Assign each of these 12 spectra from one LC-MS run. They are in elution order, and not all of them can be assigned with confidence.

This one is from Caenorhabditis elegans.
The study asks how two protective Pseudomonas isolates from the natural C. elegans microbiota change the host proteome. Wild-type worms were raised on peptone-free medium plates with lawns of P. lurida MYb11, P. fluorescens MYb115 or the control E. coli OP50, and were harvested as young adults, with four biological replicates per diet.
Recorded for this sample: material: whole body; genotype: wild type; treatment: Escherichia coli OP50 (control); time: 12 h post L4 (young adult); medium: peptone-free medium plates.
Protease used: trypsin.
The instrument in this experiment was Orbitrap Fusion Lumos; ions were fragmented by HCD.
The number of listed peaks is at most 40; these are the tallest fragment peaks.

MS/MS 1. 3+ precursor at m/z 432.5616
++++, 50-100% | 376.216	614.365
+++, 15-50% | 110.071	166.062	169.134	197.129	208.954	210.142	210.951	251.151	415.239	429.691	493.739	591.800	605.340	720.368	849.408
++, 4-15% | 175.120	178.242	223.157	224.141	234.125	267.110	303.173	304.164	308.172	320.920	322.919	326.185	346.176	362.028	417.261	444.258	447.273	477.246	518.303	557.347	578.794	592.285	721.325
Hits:
1) [Delta:H(2)C(2)]-LGIHEDSTNRK, leaning
Peak identities: 417.261 (y3 +NRK) | 518.303 (y4 +T) | 605.340 (y5 +S) | 303.173 (y5^2+) | 720.368 (y6 +D) | 849.408 (y7 +E) | 493.739 (y8^2+ +H) | 578.794 (y10^2+ +GI) | 197.129 (b2 +[Delta:H(2)C(2)]-LG) | 447.273 (b4 +IH) | 224.141 (b4^2+) | 346.176 (b6^2+ +ED) | 169.134 (a2) | 308.172 (internal-GIH) | 110.071 (immonium H)

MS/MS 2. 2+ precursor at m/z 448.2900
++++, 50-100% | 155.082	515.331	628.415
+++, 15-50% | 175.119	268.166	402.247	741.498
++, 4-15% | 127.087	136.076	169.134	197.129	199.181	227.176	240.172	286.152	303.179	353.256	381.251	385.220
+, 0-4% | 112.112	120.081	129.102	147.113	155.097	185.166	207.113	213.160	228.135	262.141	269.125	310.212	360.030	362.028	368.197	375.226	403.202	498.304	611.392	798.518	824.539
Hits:
1) [Delta:H(2)C(2)]-AGLLIVQR, fairly confident
Peak identities: 175.119 (y1 +R) | 303.179 (y2 +Q) | 402.247 (y3 +V) | 515.331 (y4 +I) | 628.415 (y5 +L) | 741.498 (y6 +L) | 798.518 (y7 +G) | 155.082 (b2 +[Delta:H(2)C(2)]-AG) | 268.166 (b3 +L) | 381.251 (b4 +L) | 286.152 (y2-NH3) | 385.220 (y3-NH3) | 498.304 (y4-NH3) | 611.392 (y5-NH3) | 127.087 (a2) | 240.172 (a3) | 353.256 (a4) | 185.166 (internal-IV-CO) | 199.181 (internal-LL-CO) | 213.160 (internal-IV) | 227.176 (internal-LL) | 228.135 (internal-VQ)

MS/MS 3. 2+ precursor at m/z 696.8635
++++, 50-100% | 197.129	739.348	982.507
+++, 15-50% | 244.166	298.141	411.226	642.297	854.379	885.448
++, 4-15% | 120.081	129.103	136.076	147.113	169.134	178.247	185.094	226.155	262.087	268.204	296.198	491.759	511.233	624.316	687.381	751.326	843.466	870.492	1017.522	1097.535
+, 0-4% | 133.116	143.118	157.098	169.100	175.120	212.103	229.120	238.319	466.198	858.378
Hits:
1) [Delta:H(2)C(2)]-LGVDPPC[Carbamidomethyl]GVLDPK, fairly confident
Peak identities: 147.113 (y1 +K) | 244.166 (y2 +P) | 885.448 (y8) | 982.507 (y9 +P) | 491.759 (y9^2+) | 1097.535 (y10 +D) | 197.129 (b2 +[Delta:H(2)C(2)]-LG) | 296.198 (b3 +V) | 411.226 (b4 +D) | 129.103 (y1-H2O) | 226.155 (y2-H2O) | 169.134 (a2) | 268.204 (a3) | 157.098 (internal-GV) | 229.120 (internal-LD) | 511.233 (internal-PPC[Carbamidomethyl]GV) | 624.316 (internal-PPC[Carbamidomethyl]GVL) | 642.297 (internal-PC[Carbamidomethyl]GVLD)

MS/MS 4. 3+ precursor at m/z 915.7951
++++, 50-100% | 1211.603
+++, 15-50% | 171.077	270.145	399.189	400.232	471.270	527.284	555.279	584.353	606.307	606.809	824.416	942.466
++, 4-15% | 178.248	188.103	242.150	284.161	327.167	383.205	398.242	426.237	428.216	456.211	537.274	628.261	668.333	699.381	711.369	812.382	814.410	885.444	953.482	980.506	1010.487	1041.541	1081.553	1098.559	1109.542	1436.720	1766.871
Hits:
1) GVP[Oxidation]GVP[Oxidation]GLDGVP[Oxidation]GLDGVP[Oxidation]GVGADDIAPQR, leaning
Peak identities: 400.232 (y3 +PQR) | 471.270 (y4 +A) | 584.353 (y5 +I) | 699.381 (y6 +D) | 814.410 (y7 +D) | 885.444 (y8 +A) | 942.466 (y9 +G) | 1041.541 (y10 +V) | 1098.559 (y11 +G) | 1211.603 (y12 +P[Oxidation]) | 606.307 (y12^2+) | 270.145 (b3 +GVP[Oxidation]) | 327.167 (b4 +G) | 426.237 (b5 +V) | 824.416 (b9) | 980.506 (b11 +GV) | 383.205 (y3-NH3) | 1010.487 (y21-NH3^2+) | 242.150 (a3) | 398.242 (a5) | 171.077 (internal-P[Oxidation]G) | 284.161 (internal-P[Oxidation]GL) | 399.189 (internal-P[Oxidation]GLD) | 456.211 (internal-P[Oxidation]GLDG) | 555.279 (internal-P[Oxidation]GLDGV) | 606.809 (y12^2+ iso1)

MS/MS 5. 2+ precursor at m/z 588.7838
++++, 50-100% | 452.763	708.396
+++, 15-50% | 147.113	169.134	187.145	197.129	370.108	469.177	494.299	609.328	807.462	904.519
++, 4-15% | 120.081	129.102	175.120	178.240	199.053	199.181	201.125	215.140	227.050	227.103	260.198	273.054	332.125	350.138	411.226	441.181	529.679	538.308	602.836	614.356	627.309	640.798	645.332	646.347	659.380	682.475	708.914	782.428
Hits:
1) C[Pyro-carbamidomethyl]EPVVDSFIK, leaning
Peak identities: 147.113 (y1 +K) | 260.198 (y2 +I) | 494.299 (y4 +SF) | 609.328 (y5 +D) | 708.396 (y6 +V) | 807.462 (y7 +V) | 904.519 (y8 +P) | 452.763 (y8^2+) | 273.054 (b2 +C[Pyro-carbamidomethyl]E) | 370.108 (b3 +P) | 469.177 (b4 +V) | 129.102 (y1-H2O) | 441.181 (a4) | 169.134 (internal-PV-CO) | 197.129 (internal-PV) | 227.103 (internal-EP) | 332.125 (internal-DSF-H2O) | 350.138 (internal-DSF) | 411.226 (internal-PVVD) | 120.081 (immonium F)

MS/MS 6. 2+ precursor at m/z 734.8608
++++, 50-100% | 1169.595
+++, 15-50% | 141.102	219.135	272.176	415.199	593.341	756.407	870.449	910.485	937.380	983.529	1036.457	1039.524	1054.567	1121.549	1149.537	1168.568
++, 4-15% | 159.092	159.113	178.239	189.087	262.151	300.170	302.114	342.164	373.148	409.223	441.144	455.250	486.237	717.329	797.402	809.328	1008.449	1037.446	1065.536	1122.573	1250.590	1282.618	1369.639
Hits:
1) VSNEELDQVITSL + a sodium ion in place of a proton (+21.982 Da) (site open), fairly confident
Peak identities: 219.135 (y2 +SL) | 797.402 (y7) | 910.485 (y8 +L) | 1039.524 (y9 +E) | 1168.568 (y10 +E) | 1282.618 (y11 +N) | 1369.639 (y12 +S) | 809.328 (b7) | 937.380 (b8 +Q) | 1036.457 (b9 +V) | 1149.537 (b10 +I) | 1250.590 (b11 +T) | 159.113 (a2) | 1121.549 (a10)

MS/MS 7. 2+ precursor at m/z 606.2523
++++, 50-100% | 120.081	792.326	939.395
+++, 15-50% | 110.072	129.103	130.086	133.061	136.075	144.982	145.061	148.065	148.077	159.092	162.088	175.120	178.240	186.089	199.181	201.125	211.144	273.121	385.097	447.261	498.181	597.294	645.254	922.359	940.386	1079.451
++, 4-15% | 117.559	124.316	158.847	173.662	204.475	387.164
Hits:
1) SGQFFFLDDN + a sodium ion in place of a proton (+21.982 Da) (site open), fairly confident
Peak identities: 133.061 (y1 +N) | 385.097 (y3 +D[Cation:Na]D) | 498.181 (y4 +L) | 645.254 (y5 +F) | 792.326 (y6 +F) | 939.395 (y7 +F) | 145.061 (b2 +SG) | 273.121 (b3 +Q) | 1079.451 (b9) | 922.359 (y7-NH3) | 186.089 (internal-GQ) | 120.081 (immonium F)

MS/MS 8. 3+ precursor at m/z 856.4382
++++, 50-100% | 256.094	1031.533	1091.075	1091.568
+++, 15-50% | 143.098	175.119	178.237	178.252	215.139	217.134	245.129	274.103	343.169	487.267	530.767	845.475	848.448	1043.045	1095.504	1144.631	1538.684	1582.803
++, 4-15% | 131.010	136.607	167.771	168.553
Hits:
1) N[Deamidated]GTLPFIELNGEHIADSDLIEIR, leaning
2) NGTLPFIELN[Deamidated]GEHIADSDLIEIR, doubtful
Peak identities (best match): 175.119 (y1 +R) | 845.475 (y7) | 1031.533 (y9 +AD) | 1144.631 (y10 +I) | 1091.075 (y19^2+) | 274.103 (b3 +N[Deamidated]GT) | 256.094 (b3-H2O) | 1091.568 (y19^2+ iso1)

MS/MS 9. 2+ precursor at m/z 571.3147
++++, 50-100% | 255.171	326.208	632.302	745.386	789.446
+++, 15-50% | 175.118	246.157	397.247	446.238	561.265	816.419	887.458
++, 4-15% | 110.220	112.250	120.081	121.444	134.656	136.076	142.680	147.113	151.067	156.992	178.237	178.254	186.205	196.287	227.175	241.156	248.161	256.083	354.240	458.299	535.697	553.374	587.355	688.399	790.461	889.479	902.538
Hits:
1) [Formyl]-LIAALADAEAR, fairly confident
Peak identities: 175.118 (y1 +R) | 246.157 (y2 +A) | 446.238 (y4 +AE) | 561.265 (y5 +D) | 632.302 (y6 +A) | 745.386 (y7 +L) | 816.419 (y8 +A) | 887.458 (y9 +A) | 255.171 (b2 +[Formyl]-LI) | 326.208 (b3 +A) | 397.247 (b4 +A) | 227.175 (a2)

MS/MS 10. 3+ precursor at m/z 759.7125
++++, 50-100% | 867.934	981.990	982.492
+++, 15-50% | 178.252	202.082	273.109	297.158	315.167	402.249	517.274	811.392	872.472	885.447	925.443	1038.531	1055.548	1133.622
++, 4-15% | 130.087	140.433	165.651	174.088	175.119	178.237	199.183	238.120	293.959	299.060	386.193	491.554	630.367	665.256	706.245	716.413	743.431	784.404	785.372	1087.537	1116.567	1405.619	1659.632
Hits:
1) NSILDLPSALDEDELIDNIR + a sodium ion in place of a proton (+21.982 Da) (site open), fairly confident
Peak identities: 175.119 (y1 +R) | 402.249 (y3 +NI) | 517.274 (y4 +D) | 630.367 (y5 +I) | 743.431 (y6 +L) | 872.472 (y7 +E) | 1116.567 (y9 +ED) | 811.392 (y14^2+) | 867.934 (y15^2+ +L) | 925.443 (y16^2+ +D) | 981.990 (y17^2+ +L) | 1038.531 (y18^2+ +I) | 202.082 (b2 +NS) | 315.167 (b3 +I) | 297.158 (b3-H2O) | 174.088 (a2) | 982.492 (y17^2+ iso1)

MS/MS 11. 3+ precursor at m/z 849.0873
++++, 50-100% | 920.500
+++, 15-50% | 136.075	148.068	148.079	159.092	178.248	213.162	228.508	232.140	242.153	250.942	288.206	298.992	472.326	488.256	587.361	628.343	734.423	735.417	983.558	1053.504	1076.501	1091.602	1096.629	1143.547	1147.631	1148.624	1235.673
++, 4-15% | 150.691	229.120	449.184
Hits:
1) LQM[Oxidation]VNTSYDLESGGIWFDALIR via the M+1 peak, fairly confident
Peak identities: 288.206 (y2 +IR) | 472.326 (y4 +AL) | 587.361 (y5 +D) | 734.423 (y6 +F) | 920.500 (y7 +W) | 1147.631 (y10 +GGI) | 242.153 (b2 +LQ) | 488.256 (b4 +M[Oxidation]V) | 1143.547 (y20-NH3^2+) | 229.120 (internal-DL) | 449.184 (internal-WFD) | 136.075 (immonium Y) | 159.092 (immonium W)

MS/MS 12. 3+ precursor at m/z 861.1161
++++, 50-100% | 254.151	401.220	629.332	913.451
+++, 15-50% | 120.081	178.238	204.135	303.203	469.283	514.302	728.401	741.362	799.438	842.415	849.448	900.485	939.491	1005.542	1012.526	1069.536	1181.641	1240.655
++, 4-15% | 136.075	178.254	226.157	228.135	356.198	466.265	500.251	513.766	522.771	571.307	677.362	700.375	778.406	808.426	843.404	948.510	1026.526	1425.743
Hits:
1) [Delta:H(2)C(2)]-LNFIDVATGSLGQGLGVATGM[Oxidation]AYVGK, fairly confident
Peak identities: 204.135 (y2 +GK) | 303.203 (y3 +V) | 466.265 (y4 +Y) | 741.362 (y7 +GM[Oxidation]A) | 842.415 (y8 +T) | 913.451 (y9 +A) | 1012.526 (y10 +V) | 1069.536 (y11 +G) | 254.151 (b2 +[Delta:H(2)C(2)]-LN) | 401.220 (b3 +F) | 514.302 (b4 +I) | 629.332 (b5 +D) | 728.401 (b6 +V) | 799.438 (b7 +A) | 900.485 (b8 +T) | 677.362 (y7-CH4SO) | 849.448 (y9-CH4SO) | 1005.542 (y11-CH4SO) | 939.491 (b9-H2O) | 1026.526 (b10-H2O) | 226.157 (a2) | 228.135 (internal-GLG) | 120.081 (immonium F) | 136.075 (immonium Y)